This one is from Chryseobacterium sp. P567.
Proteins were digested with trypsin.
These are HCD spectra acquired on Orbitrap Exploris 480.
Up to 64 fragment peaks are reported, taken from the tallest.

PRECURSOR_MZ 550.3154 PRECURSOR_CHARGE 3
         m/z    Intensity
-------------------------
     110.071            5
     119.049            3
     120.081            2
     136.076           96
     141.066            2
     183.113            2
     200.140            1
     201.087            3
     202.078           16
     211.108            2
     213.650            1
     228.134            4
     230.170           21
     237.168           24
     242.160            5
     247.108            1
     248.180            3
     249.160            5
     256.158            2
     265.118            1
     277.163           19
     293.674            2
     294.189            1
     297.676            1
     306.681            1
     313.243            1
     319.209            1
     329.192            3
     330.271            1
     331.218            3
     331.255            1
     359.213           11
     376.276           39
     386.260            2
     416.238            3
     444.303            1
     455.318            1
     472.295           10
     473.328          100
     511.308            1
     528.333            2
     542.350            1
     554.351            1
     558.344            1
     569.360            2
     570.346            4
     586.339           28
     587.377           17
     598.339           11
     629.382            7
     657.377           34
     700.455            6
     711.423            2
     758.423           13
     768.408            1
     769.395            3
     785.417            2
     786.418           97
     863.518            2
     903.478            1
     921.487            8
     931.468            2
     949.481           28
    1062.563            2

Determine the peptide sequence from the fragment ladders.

The precursor's neutral mass is 1647.924 Da, given m/z 550.3154 and charge 3+.

y ions read from the C-terminal end; the starting point is water plus a proton (19.018):
y1 376.276: +357.258 = K(+229.16)
y2 473.328: +97.052 = P
y4 700.455: +227.127 = possibly A + R, or L/I + N, or Q + V (order not shown)
y5 863.518: +163.063 = Y
Remaining mass between the last y ion and MH+: 785.41 = a gap, not read here

b series, read from the N-terminus, starting from a proton (1.007):
b1 359.213: +358.206 = E with the terminal +229.16
b2 472.295: +113.082 = L/I
b3 586.339: +114.044 = N
b4 657.377: +71.038 = A
b5 786.418: +129.041 = E
b6 949.481: +163.063 = Y
b7 1062.563: +113.082 = L/I
Gap between the last b ion and the whole peptide (MH+, less water): 568.36 = a gap, not read here

Joining the ladders at b 1062.563 and y 473.328: 114.05 = N

The peptide comes out as (tmt)-ELNAEYLNPK(tmt), calculated mass 1647.924 Da. Note that the steps do not separate L from I.

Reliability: near certain
Interpreted peaks: 376.276 y(1) | 473.328 y(2) | 237.168 y(2)++ | 294.189 y(3)++ | 700.455 y(4) | 863.518 y(5) | 359.213 b(1) | 472.295 b(2) | 586.339 b(3) | 657.377 b(4) | 786.418 b(5) | 949.481 b(6) | 1062.563 b(7) | 455.318 y(2)-H2O | 569.360 y(3)-H2O | 570.346 y(3)-NH3 | 768.408 b(5)-H2O | 769.395 b(5)-NH3 | 931.468 b(6)-H2O | 331.218 a(1) | 444.303 a(2) | 558.344 a(3) | 629.382 a(4) | 758.423 a(5) | 921.487 a(6) | 200.140 int(LN-CO) | 201.087 int(AE) | 228.134 int(LN) | 136.076 imm Y | 230.170 whole tag